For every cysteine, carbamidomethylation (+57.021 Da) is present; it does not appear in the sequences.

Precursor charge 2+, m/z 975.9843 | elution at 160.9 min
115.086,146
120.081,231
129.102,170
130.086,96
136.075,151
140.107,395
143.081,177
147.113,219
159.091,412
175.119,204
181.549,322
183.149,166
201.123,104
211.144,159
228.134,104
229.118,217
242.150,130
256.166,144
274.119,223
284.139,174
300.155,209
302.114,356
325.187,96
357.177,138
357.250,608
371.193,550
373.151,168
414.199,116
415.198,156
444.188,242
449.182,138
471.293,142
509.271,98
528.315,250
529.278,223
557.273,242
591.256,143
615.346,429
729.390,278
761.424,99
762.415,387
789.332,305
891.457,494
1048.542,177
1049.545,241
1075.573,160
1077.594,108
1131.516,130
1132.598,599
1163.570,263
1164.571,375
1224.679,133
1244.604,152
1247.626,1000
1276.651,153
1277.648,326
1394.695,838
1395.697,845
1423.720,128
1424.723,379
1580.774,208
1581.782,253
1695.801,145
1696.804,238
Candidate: AAIDWFDGK[Propionyl]EFSGNPIK - fairly confident, 90%
PTMs: propionylation on K9
Chemical formula: C91H131N21O27
Calculated monoisotopic mass: 1949.9523 Da
Mass error: +0.9 ppm
Matched intensity: 68%
Cleavages seen: 14 of 16
Organism: Homo sapiens
Peak identities: 1247.63 -> y11; 1395.70 -> y12 M+1; 1394.70 -> y12; 357.25 -> y3; 1132.60 -> y10; 371.19 -> b4; 891.46 -> y8; 615.35 -> y6; 159.09 -> imm W; 762.42 -> y7; 302.11 -> internal DW; 1581.78 -> y13 M+1; 528.32 -> y5; 557.27 -> b5; 1696.80 -> y14 M+1; 120.08 -> imm F; 274.12 -> internal DW-CO; 529.28 -> a5; 147.11 -> y1; 229.12 -> internal ID; 300.16 -> internal AID; 1580.77 -> y13; 143.08 -> b2; 129.10 -> y1-H2O; 183.15 -> internal PI-CO; 1075.57 -> y9; 211.14 -> internal PI; 415.20 -> internal IDW; 115.09 -> a2; 1695.80 -> y14; 256.17 -> b3; 471.29 -> y4; 357.18 -> internal DGK[Propionyl]; 449.18 -> internal DWF; 242.15 -> internal GK[Propionyl]; 201.12 -> internal ID-CO; 325.19 -> internal NPI; 130.09 -> y1-NH3

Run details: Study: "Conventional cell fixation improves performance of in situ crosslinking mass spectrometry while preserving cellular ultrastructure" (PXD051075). Species in the dataset: Escherichia coli and Homo sapiens. The sample: strain: A549; material: cells; treatment: 4% formaldehyde fixation; dose: 1 mM labeling reagent; time: 30 min labeling; medium: Ham's F-12K with 10% FBS. Digested with trypsin. Acquired on Orbitrap Eclipse with HCD.